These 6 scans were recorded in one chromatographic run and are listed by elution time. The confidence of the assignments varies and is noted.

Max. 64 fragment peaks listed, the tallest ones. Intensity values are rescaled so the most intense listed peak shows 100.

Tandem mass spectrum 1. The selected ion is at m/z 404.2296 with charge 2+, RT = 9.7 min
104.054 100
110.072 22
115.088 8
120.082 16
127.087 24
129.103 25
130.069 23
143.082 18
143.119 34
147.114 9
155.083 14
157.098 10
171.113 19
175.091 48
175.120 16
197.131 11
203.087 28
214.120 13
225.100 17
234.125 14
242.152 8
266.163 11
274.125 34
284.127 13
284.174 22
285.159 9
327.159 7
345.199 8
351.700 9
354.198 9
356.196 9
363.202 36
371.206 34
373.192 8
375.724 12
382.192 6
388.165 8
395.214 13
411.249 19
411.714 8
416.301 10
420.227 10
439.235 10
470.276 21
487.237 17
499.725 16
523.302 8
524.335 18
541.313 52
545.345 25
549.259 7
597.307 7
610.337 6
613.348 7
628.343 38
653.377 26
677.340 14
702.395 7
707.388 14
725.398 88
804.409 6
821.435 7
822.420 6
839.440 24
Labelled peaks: 175.120 y1 +R, 411.249 y3 +HV, 524.335 y4 +I, 653.377 y5 +E, 155.083 b2 +GP, 284.127 b3 +E, 127.087 a2, 110.072 H immonium
Assignment: GPEIHVR (0.25)
Precursor neutral mass: 806.445 Da

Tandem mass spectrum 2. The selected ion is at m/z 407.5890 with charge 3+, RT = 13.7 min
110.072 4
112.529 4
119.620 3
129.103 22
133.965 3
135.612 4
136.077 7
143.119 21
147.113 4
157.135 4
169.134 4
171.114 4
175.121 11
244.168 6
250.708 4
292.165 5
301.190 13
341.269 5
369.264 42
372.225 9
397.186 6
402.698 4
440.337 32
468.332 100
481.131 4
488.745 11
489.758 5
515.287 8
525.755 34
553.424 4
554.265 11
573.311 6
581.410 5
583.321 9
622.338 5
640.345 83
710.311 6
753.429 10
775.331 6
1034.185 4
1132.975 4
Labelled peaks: 147.113 y1 +K, 244.168 y2 +P, 301.190 y3 +G, 372.225 y4 +A, 583.321 y7 +GT[-18.0106]A, 292.165 y7++, 640.345 y8 +G, 753.429 y9 +I, 369.264 b3 +RIV, 468.332 b4 +V, 581.410 b5 +I, 129.103 y1-H2O, 622.338 y8-H2O, 341.269 a3, 440.337 a4, 553.424 a5, 143.119 IG-CO internal, 171.114 IG internal
Assignment: RIVVIGGT[-18.0106]AAGPK (0.85)
Monoisotopic mass: 1219.7401 Da
Explained intensity: 71%
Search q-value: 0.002
Precursor neutral mass: 1219.745 Da

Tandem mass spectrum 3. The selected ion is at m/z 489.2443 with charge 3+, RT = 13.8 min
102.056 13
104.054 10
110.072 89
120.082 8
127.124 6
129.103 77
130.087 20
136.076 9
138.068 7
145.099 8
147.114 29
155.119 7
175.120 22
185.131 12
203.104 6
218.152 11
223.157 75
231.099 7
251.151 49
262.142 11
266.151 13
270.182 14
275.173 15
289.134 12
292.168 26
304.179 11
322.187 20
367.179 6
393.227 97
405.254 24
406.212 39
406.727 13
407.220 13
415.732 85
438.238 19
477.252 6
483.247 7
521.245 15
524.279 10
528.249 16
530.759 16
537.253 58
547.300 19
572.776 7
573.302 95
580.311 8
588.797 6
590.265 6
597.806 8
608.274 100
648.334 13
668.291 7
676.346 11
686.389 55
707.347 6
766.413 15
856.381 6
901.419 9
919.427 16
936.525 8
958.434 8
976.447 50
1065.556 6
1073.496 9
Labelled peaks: 147.114 y1 +K, 218.152 y2 +A, 275.173 y3 +G, 406.212 y4 +M, 521.245 y5 +D, 608.274 y6 +S, 707.347 y7 +V, 919.427 y9 +ET[-18.0106], 976.447 y10 +G, 1073.496 y11 +P, 537.253 y11++, 572.776 y12++ +A, 251.151 b2 +HI, 322.187 b3 +A, 393.227 b4 +A, 547.300 b6 +PG, 676.346 b7 +E, 530.759 b11++, 129.103 y1-H2O, 130.087 y1-NH3, 590.265 y6-H2O, 901.419 y9-H2O, 958.434 y10-H2O, 528.249 y11-H2O++, 304.179 b3-H2O, 223.157 a2, 483.247 p-H2O+++, 185.131 IA internal, 102.056 E immonium, 104.054 M immonium, 110.072 H immonium
Assignment: HIAAPGET[-18.0106]VSDMGAK (0.90)
Monoisotopic mass: 1464.7031 Da
Explained intensity: 62%
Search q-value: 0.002
Precursor neutral mass: 1464.711 Da

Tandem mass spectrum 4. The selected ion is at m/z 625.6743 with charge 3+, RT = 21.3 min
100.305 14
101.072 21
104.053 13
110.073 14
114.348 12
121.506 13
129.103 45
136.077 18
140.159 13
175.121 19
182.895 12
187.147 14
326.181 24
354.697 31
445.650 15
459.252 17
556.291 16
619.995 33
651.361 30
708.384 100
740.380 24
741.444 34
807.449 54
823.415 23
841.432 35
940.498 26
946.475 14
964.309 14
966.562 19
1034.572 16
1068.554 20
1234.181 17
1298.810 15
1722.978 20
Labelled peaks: 175.121 y1 +R, 651.361 y5, 326.181 y5++, 708.384 y6 +G, 354.697 y6++, 807.449 y7 +V, 1034.572 y9 +VQ, 740.380 b8, 841.432 b9 +T, 940.498 b10 +V, 1068.554 b11 +Q, 459.252 y8-H2O++, 823.415 b9-H2O, 619.995 p-NH3+++, 101.072 Q immonium, 104.053 M immonium, 110.073 H immonium
Assignment: GMD[-18.0106]GVKVATVQVGPHELR (0.30) or GMDGVKVAT[-18.0106]VQVGPHELR (0.05)
The site of the modification is ambiguous.
Precursor neutral mass: 1874.001 Da

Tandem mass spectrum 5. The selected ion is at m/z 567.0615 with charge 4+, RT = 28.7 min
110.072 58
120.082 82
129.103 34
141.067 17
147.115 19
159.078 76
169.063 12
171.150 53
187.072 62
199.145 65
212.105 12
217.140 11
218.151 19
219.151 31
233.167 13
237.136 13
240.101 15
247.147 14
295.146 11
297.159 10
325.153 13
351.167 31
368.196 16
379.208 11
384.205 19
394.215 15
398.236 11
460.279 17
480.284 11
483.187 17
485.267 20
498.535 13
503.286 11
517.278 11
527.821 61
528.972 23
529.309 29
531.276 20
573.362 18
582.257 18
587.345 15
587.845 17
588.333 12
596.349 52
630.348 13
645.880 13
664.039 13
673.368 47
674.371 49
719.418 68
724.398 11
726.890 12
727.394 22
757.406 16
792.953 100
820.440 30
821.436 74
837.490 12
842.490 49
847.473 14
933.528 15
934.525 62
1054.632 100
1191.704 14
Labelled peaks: 147.115 y1 +K, 218.151 y2 +A, 460.279 y4 +EI, 573.362 y5 +I, 1054.632 y10, 527.821 y10++, 596.349 y11++ +H, 645.880 y12++ +V, 719.418 y13++ +F, 792.953 y14++ +F, 528.972 y14+++, 842.490 y15++ +V, 187.072 b2 +DA, 483.187 b5 +AN[-17.0265]Q, 582.257 b6 +V, 129.103 y1-H2O, 587.345 y11-H2O++, 169.063 b2-H2O, 240.101 b3-H2O, 159.078 a2, 171.150 VV-CO internal, 199.145 VV internal, 219.151 VF-CO internal, 237.136 VH internal, 247.147 VF internal, 295.146 FF internal, 325.153 N[-17.0265]QV internal, 384.205 FVH internal, 394.215 VFF internal, 531.276 FFVH internal, 110.072 H immonium, 120.082 F immonium, 529.309 y14+++ iso1, 587.845 y11-H2O++ iso1
Assignment: DAAN[-17.0265]QVVFFVHPAANKIEIAK (0.50) or DAANQ[-17.0265]VVFFVHPAANKIEIAK (0.25)
The site of the modification is ambiguous.
Precursor neutral mass: 2264.217 Da

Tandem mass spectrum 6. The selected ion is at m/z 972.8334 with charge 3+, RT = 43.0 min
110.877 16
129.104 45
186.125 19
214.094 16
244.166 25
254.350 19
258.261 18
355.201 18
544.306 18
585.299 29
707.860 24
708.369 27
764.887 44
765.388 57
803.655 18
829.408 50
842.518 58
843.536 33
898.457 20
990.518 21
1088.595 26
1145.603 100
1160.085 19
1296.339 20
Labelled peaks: 244.166 y2 +PK, 842.518 y7, 1088.595 y9 +DM, 1145.603 y10 +G, 186.125 b2 +GK, 898.457 b8, 585.299 b11++ +GTI, 764.887 b14++ +MLD, 829.408 b15++ +E, 129.104 y1-H2O, 355.201 y3-NH3, 765.388 b14++ iso1
Assignment: GKFELADHGTIMLDEIGDMPLFLQPK isolated at M+1 (0.90)
Monoisotopic mass: 2914.4609 Da
Explained intensity: 66%
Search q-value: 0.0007
Precursor neutral mass: 2915.478 Da (M+1 peak)

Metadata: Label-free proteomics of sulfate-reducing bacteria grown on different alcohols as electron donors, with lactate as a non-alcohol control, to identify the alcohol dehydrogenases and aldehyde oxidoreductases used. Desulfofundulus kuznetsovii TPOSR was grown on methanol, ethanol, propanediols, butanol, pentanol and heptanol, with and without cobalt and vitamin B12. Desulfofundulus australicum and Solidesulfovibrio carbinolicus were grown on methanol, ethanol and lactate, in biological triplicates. Mid-exponential cells pelleted, sonicated, reduced (DTT), urea-denatured, acrylamide-alkylated, protein aggregation capture on magnetic beads, on-bead trypsin digestion, C8 cleanup; label-free nLC-MS/MS on Orbitrap Exploris 480. Recorded for this sample: material: cells; genotype: wild type; treatment: electron donor: ethanol; dose: 20 mM; medium: sulfate basal medium with cobalt and vitamin B12; time: mid-exponential phase. Digestion of the proteins employed trypsin. The fragmentation method was HCD, and the measurements were made on Orbitrap Exploris 480.